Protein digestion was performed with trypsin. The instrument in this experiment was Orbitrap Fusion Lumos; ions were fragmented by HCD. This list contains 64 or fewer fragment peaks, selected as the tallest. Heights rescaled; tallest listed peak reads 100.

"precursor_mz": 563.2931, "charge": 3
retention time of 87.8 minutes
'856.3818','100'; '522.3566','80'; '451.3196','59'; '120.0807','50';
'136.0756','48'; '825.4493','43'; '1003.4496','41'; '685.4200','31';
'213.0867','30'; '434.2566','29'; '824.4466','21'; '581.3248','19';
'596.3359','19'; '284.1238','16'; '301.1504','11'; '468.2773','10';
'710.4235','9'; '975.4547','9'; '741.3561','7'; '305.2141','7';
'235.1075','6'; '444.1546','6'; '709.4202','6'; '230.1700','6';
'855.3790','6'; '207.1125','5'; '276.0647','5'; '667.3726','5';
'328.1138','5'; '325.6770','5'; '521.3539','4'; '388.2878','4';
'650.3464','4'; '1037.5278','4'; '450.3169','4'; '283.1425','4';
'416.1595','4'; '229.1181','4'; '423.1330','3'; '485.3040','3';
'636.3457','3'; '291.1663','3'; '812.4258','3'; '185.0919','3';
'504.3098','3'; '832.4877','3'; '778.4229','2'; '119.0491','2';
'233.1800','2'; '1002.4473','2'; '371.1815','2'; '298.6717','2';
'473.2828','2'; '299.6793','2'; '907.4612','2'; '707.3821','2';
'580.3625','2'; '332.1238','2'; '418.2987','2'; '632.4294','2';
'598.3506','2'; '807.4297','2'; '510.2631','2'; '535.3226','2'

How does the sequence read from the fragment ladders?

Converting the precursor at m/z 563.2931 (3+) to neutral mass gives 1686.857 Da.

y ladder (C-terminus first), start = water + proton (19.018):
y1 451.3196: +432.3018 = K(+304.21)
y2 522.3566: +71.0370 = A
y3 685.4200: +163.0634 = Y
y4 832.4877: +147.0677 = F
From the final y ion to the full peptide (MH+): 855.38 = an unresolved gap

The b ladder begins at 1.007 (a proton) and is read from the N-terminus:
b1 434.2566: +433.2493 = E with the terminal +304.21
b2 581.3248: +147.0682 = F
b3 741.3561: +160.0313 = C(+57.02)
b4 856.3818: +115.0257 = D
b5 1003.4496: +147.0678 = F
How far from the last b ion to MH+ minus water? 666.40 = an unresolved gap

matched_peptide = [+304.2071]-EFC[+57.0215]DFYAK[+304.2071]; calculated_mass = 1686.857 Da.

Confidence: almost certain
Peak labels:
- 120.0807: imm F
- 136.0756: imm Y
- 207.1125: YA-CO internal
- 235.1075: YA internal
- 276.0647: C[+57.0215]D internal
- 305.2141: tag ion
- 423.1330: FC[+57.0215]D internal
- 434.2566: b(1)+
- 451.3196: y(1)+
- 522.3566: y(2)+
- 581.3248: b(2)+
- 685.4200: y(3)+
- 741.3561: b(3)+
- 832.4877: y(4)+
- 856.3818: b(4)+
- 975.4547: a(5)+
- 1003.4496: b(5)+